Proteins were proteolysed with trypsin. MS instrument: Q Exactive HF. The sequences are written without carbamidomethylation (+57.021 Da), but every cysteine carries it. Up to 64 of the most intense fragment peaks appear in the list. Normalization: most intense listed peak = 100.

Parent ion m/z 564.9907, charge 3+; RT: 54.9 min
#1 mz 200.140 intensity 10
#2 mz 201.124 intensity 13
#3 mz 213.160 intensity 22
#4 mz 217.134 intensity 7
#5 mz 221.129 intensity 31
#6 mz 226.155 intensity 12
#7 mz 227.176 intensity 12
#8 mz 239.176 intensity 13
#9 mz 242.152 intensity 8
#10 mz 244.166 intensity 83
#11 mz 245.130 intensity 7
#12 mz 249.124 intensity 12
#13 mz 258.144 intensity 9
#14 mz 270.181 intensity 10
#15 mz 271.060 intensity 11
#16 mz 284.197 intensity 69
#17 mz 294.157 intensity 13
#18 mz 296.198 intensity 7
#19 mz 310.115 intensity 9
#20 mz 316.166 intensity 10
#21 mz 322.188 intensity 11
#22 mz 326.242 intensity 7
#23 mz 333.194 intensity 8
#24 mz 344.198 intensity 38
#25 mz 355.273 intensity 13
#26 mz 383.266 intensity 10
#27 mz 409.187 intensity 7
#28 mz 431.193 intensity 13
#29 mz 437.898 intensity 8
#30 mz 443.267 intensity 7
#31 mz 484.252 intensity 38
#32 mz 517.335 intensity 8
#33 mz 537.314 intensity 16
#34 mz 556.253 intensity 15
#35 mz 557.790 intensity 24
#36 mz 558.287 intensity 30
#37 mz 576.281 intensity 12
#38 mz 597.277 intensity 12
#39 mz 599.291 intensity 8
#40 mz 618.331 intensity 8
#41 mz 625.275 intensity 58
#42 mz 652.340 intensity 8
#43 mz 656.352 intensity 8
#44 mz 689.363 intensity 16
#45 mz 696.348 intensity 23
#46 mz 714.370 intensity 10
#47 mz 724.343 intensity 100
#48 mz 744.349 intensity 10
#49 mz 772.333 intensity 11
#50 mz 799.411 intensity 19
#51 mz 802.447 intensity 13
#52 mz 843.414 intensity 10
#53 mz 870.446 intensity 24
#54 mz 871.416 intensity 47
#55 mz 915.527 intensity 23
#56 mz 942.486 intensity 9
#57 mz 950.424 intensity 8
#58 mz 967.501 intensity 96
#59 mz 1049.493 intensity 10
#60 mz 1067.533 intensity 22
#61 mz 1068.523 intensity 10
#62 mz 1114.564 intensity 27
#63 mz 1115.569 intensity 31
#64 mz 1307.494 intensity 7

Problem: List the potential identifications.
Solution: LGIVPVFPAFN[+0.9840]GHVPK, firm

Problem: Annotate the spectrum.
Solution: 226.155: y2-H2O | 244.166: y2 | 270.181: int GIV | 284.197: b3 | 294.157: int GHV | 296.198: int VPV | 310.115: int N[+0.9840]GH | 316.166: int FPA | 344.198: int PVF | 355.273: a4 | 383.266: b4 | 431.193: int PAFN[+0.9840] | 443.267: int VPVF | 484.252: y9++ | 537.314: y5 | 557.790: y10++ | 558.287: y10++ M+1 | 625.275: int PAFN[+0.9840]GH | 652.340: y6 | 799.411: y7 | 870.446: y8 | 967.501: y9 | 1114.564: y10 | 1115.569: y10 M+1

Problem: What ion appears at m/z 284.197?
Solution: That's b3 at m/z 284.197, in other words the first 3 residues (LGI), charge 1+.

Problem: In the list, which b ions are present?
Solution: b3 and b4.

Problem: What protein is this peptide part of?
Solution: Alpha-N-acetylglucosaminidase (LOC113522226, A0A6J1X2U4), residues 240 to 255.

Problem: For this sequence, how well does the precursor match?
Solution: Error in ppm: +6.1 (calculated m/z 564.9872).